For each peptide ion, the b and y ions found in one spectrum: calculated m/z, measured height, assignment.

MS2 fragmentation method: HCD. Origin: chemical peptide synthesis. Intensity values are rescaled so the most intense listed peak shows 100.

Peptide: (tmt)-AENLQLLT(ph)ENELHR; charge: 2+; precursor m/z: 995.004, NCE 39
175.119 ... 100 "y1"
301.207 ... 60 "b1"
312.178 ... 29 "y2"
425.262 ... 47 "y3"
430.250 ... 71 "b2"
544.293 ... 96 "b3"
554.305 ... 14 "y4"
657.377 ... 58 "b4"
668.347 ... 31 "y5"
785.435 ... 91 "b5"
797.390 ... 22 "y6"
898.520 ... 44 "b6"
1011.604 ... 16 "b7"

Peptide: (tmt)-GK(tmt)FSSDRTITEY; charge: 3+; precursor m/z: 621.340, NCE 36
182.081 ... 27 "y1"
287.192 ... 5 "b1"
311.124 ... 2 "y2"
322.728 ... 7 "b2^2+"
396.263 ... 7 "b3^2+"
412.171 ... 5 "y3"
439.779 ... 13 "b4^2+"
483.295 ... 13 "b5^2+"
540.808 ... 100 "b6^2+"
618.859 ... 7 "b7^2+"
669.383 ... 4 "b8^2+"
725.925 ... 5 "b9^2+"
776.448 ... 5 "b10^2+"
782.404 ... 47 "y6"
788.414 ... 7 "y11^2+"
840.970 ... 7 "b11^2+"
897.431 ... 4 "y7"
984.463 ... 5 "y8"
1071.495 ... 11 "y9"
1080.609 ... 5 "b6"
1218.564 ... 11 "y10"

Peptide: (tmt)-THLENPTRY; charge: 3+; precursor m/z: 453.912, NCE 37
182.081 ... 3 "y1"
234.642 ... 12 "b2^2+"
268.645 ... 4 "y4^2+"
291.184 ... 5 "b3^2+"
331.218 ... 26 "b1"
338.182 ... 7 "y2"
355.705 ... 6 "b4^2+"
412.727 ... 3 "b5^2+"
439.230 ... 7 "y3"
468.277 ... 100 "b2"
536.283 ... 34 "y4"
581.361 ... 6 "b3"
650.326 ... 24 "y5"
710.403 ... 3 "b4"
779.368 ... 17 "y6"
824.446 ... 1 "b5"
892.452 ... 4 "y7"

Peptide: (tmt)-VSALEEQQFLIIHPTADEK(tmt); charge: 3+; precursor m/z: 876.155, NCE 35
329.239 ... 7 "b1"
376.276 ... 17 "y1"
416.271 ... 5 "b2"
445.245 ... 6 "y6^2+"
487.308 ... 15 "b3"
505.318 ... 29 "y2"
513.775 ... 5 "y7^2+"
570.317 ... 1 "y8^2+"
600.392 ... 28 "b4"
620.345 ... 7 "y3"
691.382 ... 10 "y4"
729.434 ... 41 "b5"
792.430 ... 16 "y5"
858.477 ... 31 "b6"
889.483 ... 100 "y6"
968.541 ... 1 "b15^2+"
986.536 ... 22 "b7"
1026.542 ... 16 "y7"
1070.578 ... 1 "y16^2+"
1114.594 ... 26 "b8"
1139.626 ... 9 "y8"
1252.710 ... 5 "y9"
1261.663 ... 20 "b9"
1365.794 ... 3 "y10"
1374.747 ... 18 "b10"
1487.831 ... 12 "b11"
1600.915 ... 5 "b12"